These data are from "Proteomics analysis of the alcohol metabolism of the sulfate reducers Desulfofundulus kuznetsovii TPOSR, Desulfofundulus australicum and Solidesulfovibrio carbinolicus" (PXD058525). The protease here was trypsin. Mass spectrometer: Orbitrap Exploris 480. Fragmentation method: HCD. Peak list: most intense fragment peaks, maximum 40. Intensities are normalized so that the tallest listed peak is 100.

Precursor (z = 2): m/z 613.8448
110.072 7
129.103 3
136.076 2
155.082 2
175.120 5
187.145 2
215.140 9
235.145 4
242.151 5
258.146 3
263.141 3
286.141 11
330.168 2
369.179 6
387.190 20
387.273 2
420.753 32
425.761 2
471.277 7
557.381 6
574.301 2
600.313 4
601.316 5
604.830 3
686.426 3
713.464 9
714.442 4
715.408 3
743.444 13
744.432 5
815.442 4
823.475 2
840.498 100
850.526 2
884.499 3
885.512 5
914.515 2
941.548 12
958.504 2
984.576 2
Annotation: y1+ +R = 175.12, y3+ +LV = 387.27, y5+ +AV = 557.38, y6+ +E = 686.43, y7+ +G = 743.44, y8+ +P = 840.50, y8++ = 420.75, y9+ +T = 941.55, y9++ = 471.28, b3+ +GDI = 286.14, b4+ +T = 387.19, y8-NH3+ = 823.48, b4-H2O+ = 369.18, a3+ = 258.15, internal PG = 155.08, internal IT-CO = 187.15, internal IT = 215.14, internal DIT = 330.17
Interpretation: GDITPGEAVLVR [99%]
PTMs: none
Elemental formula: C53H91N15O18
Calculated monoisotopic mass: 1225.6667 Da
Precursor mass error: +6.8 ppm
Matched intensity: 74%
Protein match: Riboflavin biosynthesis protein RibBA (ribBA, A0A4P6HU99)
Position in protein: 242-253
Order not fixed by the main ion series: G1-I3, A8-V9, L10-V11